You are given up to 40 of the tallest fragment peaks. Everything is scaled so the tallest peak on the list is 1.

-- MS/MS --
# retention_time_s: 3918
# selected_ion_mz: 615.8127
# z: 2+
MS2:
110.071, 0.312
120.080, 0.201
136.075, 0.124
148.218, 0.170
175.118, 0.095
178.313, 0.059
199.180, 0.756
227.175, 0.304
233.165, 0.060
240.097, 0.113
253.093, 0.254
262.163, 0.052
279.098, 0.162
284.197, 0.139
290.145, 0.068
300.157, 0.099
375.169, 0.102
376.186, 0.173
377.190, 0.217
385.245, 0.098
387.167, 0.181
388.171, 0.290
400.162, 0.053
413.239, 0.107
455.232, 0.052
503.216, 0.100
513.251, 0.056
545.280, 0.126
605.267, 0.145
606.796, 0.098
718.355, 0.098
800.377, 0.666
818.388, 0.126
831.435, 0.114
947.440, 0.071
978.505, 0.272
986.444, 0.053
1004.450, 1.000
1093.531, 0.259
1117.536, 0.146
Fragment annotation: 375.169 [y2+ +C[+125.0477]K], 545.280 [y4+ +GL], 818.388 [y6+ +W[+15.9949]A], 947.440 [y7+ +E], 1004.450 [y8+ +G], 1117.536 [y9+ +L], 227.175 [b2+ +LL], 284.197 [b3+ +G], 413.239 [b4+ +E], 986.444 [y8-H2O+], 199.180 [a2+], 385.245 [a4+], 300.157 [internal LGE]
Likeliest peptide: LLGEW[+15.9949]AGLC[+125.0477]K
Probability: 75%
Other contenders: none of these (prob. 25%)
Neutral mass: 1229.611 Da

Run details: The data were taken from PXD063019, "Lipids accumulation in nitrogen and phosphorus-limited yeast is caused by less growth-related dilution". The study covers Yarrowia lipolytica and Rhodotorula toruloides. Sample conditions: strain: IFO0880; material: cells; method: label-free data-dependent acquisition, Orbitrap Fusion Lumos. The digesting enzyme was trypsin. Fragmentation used: HCD.